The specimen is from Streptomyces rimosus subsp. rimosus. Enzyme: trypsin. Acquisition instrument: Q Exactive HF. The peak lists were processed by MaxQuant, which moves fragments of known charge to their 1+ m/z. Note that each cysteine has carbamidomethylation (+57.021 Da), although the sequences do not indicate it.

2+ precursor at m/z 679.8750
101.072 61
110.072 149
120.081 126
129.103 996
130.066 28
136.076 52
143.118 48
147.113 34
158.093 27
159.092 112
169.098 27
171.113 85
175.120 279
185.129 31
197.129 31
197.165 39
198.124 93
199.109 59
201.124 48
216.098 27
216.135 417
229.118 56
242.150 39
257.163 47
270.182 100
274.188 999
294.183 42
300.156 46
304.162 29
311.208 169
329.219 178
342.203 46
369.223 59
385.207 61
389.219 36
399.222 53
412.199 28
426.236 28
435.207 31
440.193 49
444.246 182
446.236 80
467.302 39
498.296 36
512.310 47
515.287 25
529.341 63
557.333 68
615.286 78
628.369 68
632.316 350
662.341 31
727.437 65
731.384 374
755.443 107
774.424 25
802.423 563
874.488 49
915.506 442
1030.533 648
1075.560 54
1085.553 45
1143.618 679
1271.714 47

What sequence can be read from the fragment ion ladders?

The precursor is at m/z 679.8750, its charge is 2+, and its neutral mass is 1357.735 Da.

y-ion series, C-terminus onward, starting at 19.018 (water plus a proton):
y1 175.120: +156.102 = R
y2 274.188: +99.068 = V
y3 389.219: +115.031 = D
y4 446.236: +57.017 = G
y5 632.316: +186.080 = W
y6 731.384: +99.068 = V
y7 802.423: +71.039 = A
y8 915.506: +113.083 = L/I
y9 1030.533: +115.027 = D
y10 1143.618: +113.085 = L/I
y11 1271.714: +128.096 = K
MH+ minus the last y ion: 87.03 = S

We read the b series from the N-terminus, starting from a proton (1.007):
b2 216.135: +215.128 = tentatively K + S, order unknown
b3 329.219: +113.084 = L/I
b4 444.246: +115.027 = D
b5 557.333: +113.087 = L/I
b6 628.369: +71.036 = A
b7 727.437: +99.068 = V

The match is SKLDLAVWGDVR (calculated mass 1357.735 Da). These steps cannot tell L from I.

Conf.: 0.99
Fragment matches: 143.118: int(AV-CO), 158.093: y1-NH3, 159.092: W immonium, 171.113: int(AV), 175.120: y1, 185.129: int(LA), 198.124: b2-H2O, 199.109: b2-NH3, 201.124: int(LD-CO), 216.135: b2, 229.118: int(LD), 257.163: y2-NH3, 274.188: y2, 300.156: int(DLA), 311.208: b3-H2O, 329.219: b3, 342.203: int(LDL), 389.219: y3, 399.222: int(DLAV), 426.236: b4-H2O, 444.246: b4, 446.236: y4, 557.333: b5, 615.286: y5-NH3, 628.369: b6, 632.316: y5, 727.437: b7, 731.384: y6, 802.423: y7, 915.506: y8, 1030.533: y9, 1143.618: y10, 1271.714: y11